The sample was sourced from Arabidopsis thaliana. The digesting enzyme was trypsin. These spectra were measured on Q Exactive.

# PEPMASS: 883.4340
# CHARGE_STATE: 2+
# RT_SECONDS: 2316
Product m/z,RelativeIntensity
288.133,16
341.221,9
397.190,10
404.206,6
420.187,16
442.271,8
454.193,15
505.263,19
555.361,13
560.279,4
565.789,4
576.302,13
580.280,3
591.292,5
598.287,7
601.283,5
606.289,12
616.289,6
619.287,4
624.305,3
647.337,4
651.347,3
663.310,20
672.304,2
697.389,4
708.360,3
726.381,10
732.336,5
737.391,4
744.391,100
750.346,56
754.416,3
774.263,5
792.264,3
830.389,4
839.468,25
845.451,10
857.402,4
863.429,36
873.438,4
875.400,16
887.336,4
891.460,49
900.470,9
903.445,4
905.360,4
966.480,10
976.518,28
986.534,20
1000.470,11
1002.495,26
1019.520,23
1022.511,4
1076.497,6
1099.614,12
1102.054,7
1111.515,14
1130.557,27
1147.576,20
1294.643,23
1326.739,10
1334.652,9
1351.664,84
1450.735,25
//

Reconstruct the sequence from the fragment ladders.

Precursor record: m/z 883.4340 | charge 2+ | neutral mass 1764.853 Da.

y ladder (C-terminus first), start = water + proton (19.018):
y 505.263: +486.245 = a gap, left open
y 576.302: +71.039 = A
y 647.337: +71.035 = A
y 744.391: +97.054 = P
y 891.460: +147.069 = F
y 1019.520: +128.060 = Q
y 1147.576: +128.056 = Q
y 1294.643: +147.067 = F
y 1351.664: +57.021 = G
y 1450.735: +99.071 = V
From the final y ion to the whole peptide (MH+): 315.13 = possibly E + W

Stepping through the b ions from the N-terminus, beginning from a proton (1.007):
b 619.287: +618.280 = a gap, left open
b 875.400: +256.113 = a mass that would fit Q + Q

Partial sequence: {315.13}VGFQQFPAA{486.245}.

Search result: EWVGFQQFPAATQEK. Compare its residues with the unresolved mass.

EW weighs 315.122, for the gap of 315.13.
TQEK weighs 486.244, for the gap of 486.245.
Calculated mass 1764.847 Da; observed 1764.853 Da.

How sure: firm
Fragment matches: 505.263 -> y4, 576.302 -> y5, 647.337 -> y6, 744.391 -> y7, 891.460 -> y8, 1019.520 -> y9, 1147.576 -> y10, 1294.643 -> y11, 1351.664 -> y12, 1450.735 -> y13, 619.287 -> b5, 875.400 -> b7, 726.381 -> y7-H2O, 873.438 -> y8-H2O, 1002.495 -> y9-NH3, 1130.557 -> y10-NH3, 1334.652 -> y12-NH3, 397.190 -> b3-H2O, 601.283 -> b5-H2O, 857.402 -> b7-H2O, 288.133 -> a2, 591.292 -> a5, 598.287 -> int(PAATQE)